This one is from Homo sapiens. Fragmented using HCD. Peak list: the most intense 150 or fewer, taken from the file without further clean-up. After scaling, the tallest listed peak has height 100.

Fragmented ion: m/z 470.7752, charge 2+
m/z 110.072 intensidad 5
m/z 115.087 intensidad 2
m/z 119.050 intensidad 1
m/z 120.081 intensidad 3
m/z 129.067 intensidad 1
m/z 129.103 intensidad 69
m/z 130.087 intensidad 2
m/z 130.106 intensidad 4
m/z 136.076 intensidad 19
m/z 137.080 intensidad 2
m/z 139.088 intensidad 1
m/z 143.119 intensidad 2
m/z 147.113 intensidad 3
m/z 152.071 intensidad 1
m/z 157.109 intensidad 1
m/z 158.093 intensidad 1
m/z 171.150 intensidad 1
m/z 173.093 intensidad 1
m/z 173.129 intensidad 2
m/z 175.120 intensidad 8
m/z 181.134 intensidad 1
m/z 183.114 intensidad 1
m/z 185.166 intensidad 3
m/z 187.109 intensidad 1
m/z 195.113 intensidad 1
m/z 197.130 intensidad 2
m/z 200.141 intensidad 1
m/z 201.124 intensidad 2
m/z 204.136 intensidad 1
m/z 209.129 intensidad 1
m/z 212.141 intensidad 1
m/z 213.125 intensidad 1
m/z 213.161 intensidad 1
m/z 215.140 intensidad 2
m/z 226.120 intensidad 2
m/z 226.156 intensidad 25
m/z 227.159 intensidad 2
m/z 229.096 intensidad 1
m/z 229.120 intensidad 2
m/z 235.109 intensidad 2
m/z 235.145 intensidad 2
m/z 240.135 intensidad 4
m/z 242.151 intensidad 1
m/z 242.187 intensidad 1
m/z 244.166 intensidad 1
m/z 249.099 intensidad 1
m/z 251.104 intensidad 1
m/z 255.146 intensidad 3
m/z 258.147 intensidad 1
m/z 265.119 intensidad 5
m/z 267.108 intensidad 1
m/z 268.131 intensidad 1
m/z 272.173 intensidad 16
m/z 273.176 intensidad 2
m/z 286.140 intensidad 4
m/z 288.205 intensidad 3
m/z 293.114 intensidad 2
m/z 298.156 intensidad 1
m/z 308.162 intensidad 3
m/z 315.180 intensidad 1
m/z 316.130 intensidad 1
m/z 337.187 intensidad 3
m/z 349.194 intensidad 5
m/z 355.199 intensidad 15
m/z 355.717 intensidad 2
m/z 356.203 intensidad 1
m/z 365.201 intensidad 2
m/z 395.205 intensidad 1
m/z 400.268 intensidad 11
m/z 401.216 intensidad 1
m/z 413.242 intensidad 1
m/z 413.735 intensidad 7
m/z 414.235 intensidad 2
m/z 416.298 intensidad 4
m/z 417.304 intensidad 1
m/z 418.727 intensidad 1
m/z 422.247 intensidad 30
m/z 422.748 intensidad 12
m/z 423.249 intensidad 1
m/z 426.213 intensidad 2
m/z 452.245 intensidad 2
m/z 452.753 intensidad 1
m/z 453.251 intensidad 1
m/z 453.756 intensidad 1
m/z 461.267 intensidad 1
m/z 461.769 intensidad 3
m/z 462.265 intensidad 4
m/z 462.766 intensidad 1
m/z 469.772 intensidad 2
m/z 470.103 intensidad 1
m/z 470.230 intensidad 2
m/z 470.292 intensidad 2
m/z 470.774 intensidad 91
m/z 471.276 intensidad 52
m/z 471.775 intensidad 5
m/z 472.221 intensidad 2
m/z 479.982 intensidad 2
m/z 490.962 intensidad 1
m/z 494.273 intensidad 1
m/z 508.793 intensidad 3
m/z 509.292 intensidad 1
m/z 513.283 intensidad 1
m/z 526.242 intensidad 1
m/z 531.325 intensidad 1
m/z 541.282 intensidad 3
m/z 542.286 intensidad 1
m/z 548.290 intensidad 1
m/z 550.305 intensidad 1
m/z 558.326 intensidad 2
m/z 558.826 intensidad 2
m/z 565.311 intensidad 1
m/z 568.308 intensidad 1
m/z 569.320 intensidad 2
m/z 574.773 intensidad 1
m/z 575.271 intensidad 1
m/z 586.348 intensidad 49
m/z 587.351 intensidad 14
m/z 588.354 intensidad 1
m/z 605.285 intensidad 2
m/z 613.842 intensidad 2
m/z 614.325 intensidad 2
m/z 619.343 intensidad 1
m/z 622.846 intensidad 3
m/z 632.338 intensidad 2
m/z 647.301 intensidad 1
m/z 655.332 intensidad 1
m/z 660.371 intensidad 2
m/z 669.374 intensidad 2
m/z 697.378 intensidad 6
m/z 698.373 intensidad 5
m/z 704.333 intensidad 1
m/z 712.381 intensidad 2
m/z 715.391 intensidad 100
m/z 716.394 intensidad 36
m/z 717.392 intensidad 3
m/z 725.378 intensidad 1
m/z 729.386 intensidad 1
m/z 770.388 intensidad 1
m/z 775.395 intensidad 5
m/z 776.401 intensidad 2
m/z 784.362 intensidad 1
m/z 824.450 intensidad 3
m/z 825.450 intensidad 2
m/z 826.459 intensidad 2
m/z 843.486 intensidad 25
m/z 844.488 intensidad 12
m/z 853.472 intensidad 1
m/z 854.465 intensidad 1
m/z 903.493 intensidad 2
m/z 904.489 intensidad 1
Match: PKEWKPR [almost certain, 99%]
Modifications: none
Chemical formula: C44H69N13O10
Theoretical neutral mass: 939.5290 Da
Intensity explained: 69%
Cleavages seen: 6 of 6
Precursor neutral mass: 939.536 Da
Fragment annotation:
175.120,y1
272.173,y2
400.268,y3
586.348,y4
715.391,y5
843.486,y6
422.247,y6^2+
226.156,b2
355.199,b3
541.282,b4
669.374,b5
157.109,y1-18
158.093,y1-17
255.146,y2-17
569.320,y4-17
697.378,y5-18
349.194,y5-18^2+
413.242,y6-18^2+
413.735,y6-17^2+
209.129,b2-17
337.187,b3-18
513.283,a4
461.769,parent-18^2+
462.265,parent-17^2+
470.774,parent^2+
240.135,internal KE-18
258.147,internal KE
316.130,internal EW
227.159,b2 isotope
273.176,y2 isotope
356.203,b3 isotope
414.235,y6-17^2+ isotope
422.748,y6^2+ isotope
423.249,y6^2+ 2nd isotope
462.766,parent-17^2+ isotope
471.276,parent^2+ isotope
471.775,parent^2+ 2nd isotope
542.286,b4 isotope
587.351,y4 isotope
588.354,y4 2nd isotope
716.394,y5 isotope
717.392,y5 2nd isotope
844.488,y6 isotope